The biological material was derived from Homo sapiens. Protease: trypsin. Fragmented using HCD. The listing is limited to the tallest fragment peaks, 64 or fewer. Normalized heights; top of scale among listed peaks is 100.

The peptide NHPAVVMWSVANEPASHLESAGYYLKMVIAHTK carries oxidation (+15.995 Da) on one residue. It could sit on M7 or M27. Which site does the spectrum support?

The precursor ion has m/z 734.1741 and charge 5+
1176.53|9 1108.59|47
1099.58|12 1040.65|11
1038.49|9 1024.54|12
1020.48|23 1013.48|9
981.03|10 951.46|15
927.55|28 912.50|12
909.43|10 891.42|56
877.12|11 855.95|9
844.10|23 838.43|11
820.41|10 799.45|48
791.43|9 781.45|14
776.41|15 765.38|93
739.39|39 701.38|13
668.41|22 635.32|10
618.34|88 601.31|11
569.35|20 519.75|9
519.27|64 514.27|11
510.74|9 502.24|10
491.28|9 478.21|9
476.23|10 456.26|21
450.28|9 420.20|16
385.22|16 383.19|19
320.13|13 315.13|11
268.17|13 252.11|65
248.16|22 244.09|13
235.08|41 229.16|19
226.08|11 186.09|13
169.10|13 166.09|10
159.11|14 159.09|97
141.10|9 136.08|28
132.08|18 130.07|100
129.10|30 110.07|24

It is M7, and not M27, that fits b7 at 765.38, y7 at 799.45 and y20^2+ at 1108.59. The modified site is M7, giving NHPAVVM(+15.99)WSVANEPASHLESAGYYLKMVIAHTK.

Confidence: high, 99%
Peak assignments: 159.09 imm. W; 765.38 b7; 618.34 b6; 252.11 b2; 519.27 b5; 799.45 y7; 1108.59 y20^2+; 235.08 b2-NH3; 739.39 y20^3+; 129.10 y1-H2O; 136.08 imm. Y; 927.55 y8; 110.07 imm. H; 1020.48 b9-H2O; 844.10 y23^3+; 668.41 y6; 248.16 y2; 456.26 y4; 569.35 y5; 383.19 b7^2+; 420.20 b4; 385.22 y3; 951.46 b8; 781.45 y7-H2O; 268.17 PAV internal; 244.09 NE internal; 186.09 AN internal; 169.10 PA internal; 701.38 b7-CH4SO; 1024.54 y18^2+; 912.50 y16^2+; 1099.58 y20-H2O^2+; 601.31 b6-NH3; 315.13 ANE internal; 226.08 NE-H2O internal; 514.27 PAVVM(+15.99) internal; 877.12 y24^3+; 476.23 b8^2+; 502.24 b5-NH3; 635.32 PASHLE internal; 981.03 y17^2+; 1038.49 b9; 510.74 b9-H2O^2+; 491.28 a5; 519.75 b9^2+; 141.10 PA-CO internal; 855.95 y15^2+; 791.43 y14^2+